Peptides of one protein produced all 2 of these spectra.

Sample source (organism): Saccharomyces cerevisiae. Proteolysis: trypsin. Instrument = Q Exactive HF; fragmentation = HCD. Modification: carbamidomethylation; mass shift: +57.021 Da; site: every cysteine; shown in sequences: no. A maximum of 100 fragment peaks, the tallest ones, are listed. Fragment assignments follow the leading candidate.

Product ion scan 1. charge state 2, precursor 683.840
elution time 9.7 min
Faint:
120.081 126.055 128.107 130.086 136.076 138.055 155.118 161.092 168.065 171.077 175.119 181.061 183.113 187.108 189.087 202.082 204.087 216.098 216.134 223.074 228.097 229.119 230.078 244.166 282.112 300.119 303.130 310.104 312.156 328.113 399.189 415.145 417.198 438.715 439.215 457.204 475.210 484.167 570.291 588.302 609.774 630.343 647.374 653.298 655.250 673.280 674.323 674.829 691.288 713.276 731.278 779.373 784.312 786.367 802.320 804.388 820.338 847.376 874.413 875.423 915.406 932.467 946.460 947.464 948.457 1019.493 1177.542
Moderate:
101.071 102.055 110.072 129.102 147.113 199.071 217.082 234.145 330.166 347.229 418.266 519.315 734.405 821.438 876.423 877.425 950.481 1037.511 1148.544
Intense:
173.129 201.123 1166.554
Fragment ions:
y1 +K: 147.113
y2 +S: 234.145
y3 +L: 347.229
y4 +A: 418.266
y5 +T: 519.315
y6 +Q: 647.374
y7 +S: 734.405
y8 +S: 821.438
y9 +E: 950.481
y10 +S: 1037.511
y11 +E: 1166.554
b2 +TV: 201.123
b3 +E: 330.166
b4 +S: 417.198
y1-H2O: 129.102
y1-NH3: 130.086
y2-H2O: 216.134
y6-NH3: 630.343
y9-H2O: 932.467
y10-H2O: 1019.493
y11-H2O: 1148.544
b2-H2O: 183.113
b3-H2O: 312.156
b4-H2O: 399.189
a2: 173.129
precursor-H2O++: 674.829
int ES-CO: 189.087
int ES-H2O: 199.071
int SQ: 216.098
int ES: 217.082
int VE: 229.119
int SSQ: 303.130
imm. Q: 101.071
imm. E: 102.055
Putative peptide: TVESESSQTALSK (99%)

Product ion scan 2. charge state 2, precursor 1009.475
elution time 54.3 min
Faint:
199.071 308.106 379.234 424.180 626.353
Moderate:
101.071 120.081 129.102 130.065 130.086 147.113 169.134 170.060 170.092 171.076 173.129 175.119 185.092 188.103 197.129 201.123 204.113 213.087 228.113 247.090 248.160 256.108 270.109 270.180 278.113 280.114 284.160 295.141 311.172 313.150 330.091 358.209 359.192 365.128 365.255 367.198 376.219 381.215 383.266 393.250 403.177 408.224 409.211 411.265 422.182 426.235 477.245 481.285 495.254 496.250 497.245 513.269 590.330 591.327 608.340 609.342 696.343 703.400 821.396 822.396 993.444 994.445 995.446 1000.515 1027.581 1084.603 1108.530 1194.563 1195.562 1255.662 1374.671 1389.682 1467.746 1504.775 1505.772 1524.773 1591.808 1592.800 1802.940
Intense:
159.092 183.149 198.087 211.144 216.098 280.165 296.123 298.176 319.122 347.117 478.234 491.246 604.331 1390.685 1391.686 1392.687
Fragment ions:
y1 +K: 147.113
y2 +T: 248.160
y3 +Q: 376.219
y4 +D: 491.246
y5 +I: 604.331
y6 +V: 703.400
y9 +PNL: 1027.581
y10 +G: 1084.603
y12 +GN: 1255.662
y14 +PD: 1467.746
y15 +G: 1524.773
b2 +WC: 347.117
y1-H2O: 129.102
y1-NH3: 130.086
y3-H2O: 358.209
y3-NH3: 359.192
a2: 319.122
int GPD: 270.109
int CFG: 365.128
imm. Q: 101.071
imm. F: 120.081
imm. W: 159.092
Putative peptide: WCFGPDGNGPNLVIDQTK (99%)

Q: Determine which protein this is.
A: Elongation factor 2 (EFT1, P32324).

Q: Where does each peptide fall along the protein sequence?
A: TVESESSQTALSK (566-578), WCFGPDGNGPNLVIDQTK (634-651).

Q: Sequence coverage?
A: Covered: 31 of 842 residues = 4%.